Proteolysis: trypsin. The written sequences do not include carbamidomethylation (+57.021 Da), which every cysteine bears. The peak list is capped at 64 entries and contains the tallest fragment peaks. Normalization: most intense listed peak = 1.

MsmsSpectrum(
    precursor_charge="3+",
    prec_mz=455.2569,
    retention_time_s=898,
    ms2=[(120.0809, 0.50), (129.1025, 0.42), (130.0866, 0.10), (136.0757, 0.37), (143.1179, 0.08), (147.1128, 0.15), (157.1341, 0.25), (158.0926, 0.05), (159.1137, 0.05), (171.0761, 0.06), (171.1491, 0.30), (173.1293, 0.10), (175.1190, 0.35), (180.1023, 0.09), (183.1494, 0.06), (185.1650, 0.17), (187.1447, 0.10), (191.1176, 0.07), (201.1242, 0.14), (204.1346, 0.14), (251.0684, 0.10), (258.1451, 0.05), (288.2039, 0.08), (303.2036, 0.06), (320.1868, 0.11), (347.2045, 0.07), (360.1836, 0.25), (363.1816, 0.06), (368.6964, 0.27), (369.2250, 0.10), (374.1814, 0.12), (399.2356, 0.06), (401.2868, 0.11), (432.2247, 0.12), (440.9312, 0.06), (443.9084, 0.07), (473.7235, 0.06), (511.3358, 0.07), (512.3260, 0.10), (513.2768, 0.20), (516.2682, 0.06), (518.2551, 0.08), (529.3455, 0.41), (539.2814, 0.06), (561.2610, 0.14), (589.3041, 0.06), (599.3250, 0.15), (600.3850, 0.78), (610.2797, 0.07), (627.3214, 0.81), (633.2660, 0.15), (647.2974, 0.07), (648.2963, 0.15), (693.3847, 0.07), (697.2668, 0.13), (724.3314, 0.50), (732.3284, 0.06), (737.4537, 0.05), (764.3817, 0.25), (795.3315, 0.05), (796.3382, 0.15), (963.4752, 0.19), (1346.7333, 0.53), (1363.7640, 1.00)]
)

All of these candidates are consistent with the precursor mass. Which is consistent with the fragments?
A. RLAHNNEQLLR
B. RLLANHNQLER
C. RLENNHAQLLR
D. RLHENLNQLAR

Option C: RLENNHAQLLR.

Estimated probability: 99%
Ion assignments: y1-NH3 (158.0926), y1 (175.1190), b3-H2O^2 (191.1176), y2 (288.2039), y6^2 (369.2250), b6-NH3^2 (374.1814), b3 (399.2356), y3 (401.2868), b8-NH3^2 (473.7235), y4-H2O (511.3358), b4 (513.2768), y4 (529.3455), y9-NH3^2 (539.2814), a5 (599.3250), y5 (600.3850), b5 (627.3214), b6 (764.3817), b8 (963.4752), prec (1363.7640)